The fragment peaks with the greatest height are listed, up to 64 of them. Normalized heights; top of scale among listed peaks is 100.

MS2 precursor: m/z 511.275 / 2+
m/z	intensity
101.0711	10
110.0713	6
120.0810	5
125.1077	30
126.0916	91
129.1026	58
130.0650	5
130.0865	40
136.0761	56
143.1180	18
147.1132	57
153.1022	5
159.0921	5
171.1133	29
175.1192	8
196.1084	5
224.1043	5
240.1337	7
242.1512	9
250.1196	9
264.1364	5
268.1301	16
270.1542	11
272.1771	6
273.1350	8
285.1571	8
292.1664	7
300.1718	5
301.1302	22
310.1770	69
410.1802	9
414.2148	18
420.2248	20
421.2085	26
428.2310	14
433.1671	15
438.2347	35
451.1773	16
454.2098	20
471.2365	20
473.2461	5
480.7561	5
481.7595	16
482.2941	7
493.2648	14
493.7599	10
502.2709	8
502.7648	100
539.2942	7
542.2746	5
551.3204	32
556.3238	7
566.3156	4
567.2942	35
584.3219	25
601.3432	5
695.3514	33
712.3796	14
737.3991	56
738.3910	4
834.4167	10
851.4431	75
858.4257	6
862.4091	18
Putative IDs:
- (ac)-KNWIQYK - very strong, 99%
Calculated mass: 1020.5393 Da
Bond coverage: 6 of 6
From protein: Fibrinogen gamma chain (FGG, P02679)
Location: 232-238
Organism: Homo sapiens
Measured neutral mass: 1020.535 Da
Residues whose order the peaks leave open: none
Marked peaks: y(1) 147.1132, y(2) 310.1770, y(3) 438.2347, y(4) 551.3204, y(5) 737.3991, y(6) 851.4431, b(1) 171.1133, b(2) 285.1571, b(3) 471.2365, b(4) 584.3219, b(5) 712.3796, y(1)-H2O 129.1026, y(1)-NH3 130.0865, y(2)-H2O 292.1664, y(3)-H2O 420.2248, y(3)-NH3 421.2085, y(6)-NH3 834.4167, b(2)-NH3 268.1301, b(3)-NH3 454.2098, b(4)-H2O 566.3156, b(4)-NH3 567.2942, b(5)-NH3 695.3514, a(1) 143.1180, a(4) 556.3238, p-H2O²⁺ 502.2709, p-NH3²⁺ 502.7648, int IQ 242.1512, int WI-CO 272.1771, int NW-CO 273.1350, int WI 300.1718, int NW 301.1302, int NWI 414.2148, int WIQ 428.2310, int NWIQ 542.2746, imm(Q) 101.0711, imm(Y) 136.0761, imm(W) 159.0921

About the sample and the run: organism=Homo sapiens. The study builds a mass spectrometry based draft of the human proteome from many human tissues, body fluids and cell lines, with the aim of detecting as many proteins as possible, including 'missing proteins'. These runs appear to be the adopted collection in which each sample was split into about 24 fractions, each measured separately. The digestion used trypsin. Precursors were fragmented using HCD.